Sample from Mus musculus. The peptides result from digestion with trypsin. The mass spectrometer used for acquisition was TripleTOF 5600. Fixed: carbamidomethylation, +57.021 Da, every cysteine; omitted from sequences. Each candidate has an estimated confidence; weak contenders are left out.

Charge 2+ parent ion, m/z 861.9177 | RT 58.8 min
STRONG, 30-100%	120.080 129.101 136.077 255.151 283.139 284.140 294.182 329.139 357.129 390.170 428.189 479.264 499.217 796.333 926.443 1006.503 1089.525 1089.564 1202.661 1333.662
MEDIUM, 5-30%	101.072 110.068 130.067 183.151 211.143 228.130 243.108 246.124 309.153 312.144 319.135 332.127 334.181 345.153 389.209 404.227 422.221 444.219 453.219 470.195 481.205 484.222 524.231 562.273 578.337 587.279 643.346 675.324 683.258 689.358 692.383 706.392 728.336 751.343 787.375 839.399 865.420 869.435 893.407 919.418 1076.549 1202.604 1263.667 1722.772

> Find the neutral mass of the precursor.
Neutral mass: 1721.821 Da; formula: (m/z − 1.00728) × 2.

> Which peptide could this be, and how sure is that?
FGNAMLYGYQVGQFK
Reliability: high

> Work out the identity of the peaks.
  101.072 imm Q
  120.080 imm F
  129.101 y1-H2O
  136.077 imm Y
  243.108 internal GNA
  294.182 y2
  319.135 b3
  390.170 b4
  404.227 y3-H2O
  479.264 y4
  578.337 y5
  689.358 y6-NH3
  706.392 y6
  751.343 y13-NH3++
  869.435 y7
  1089.525 y9
  1202.604 y10
  1333.662 y11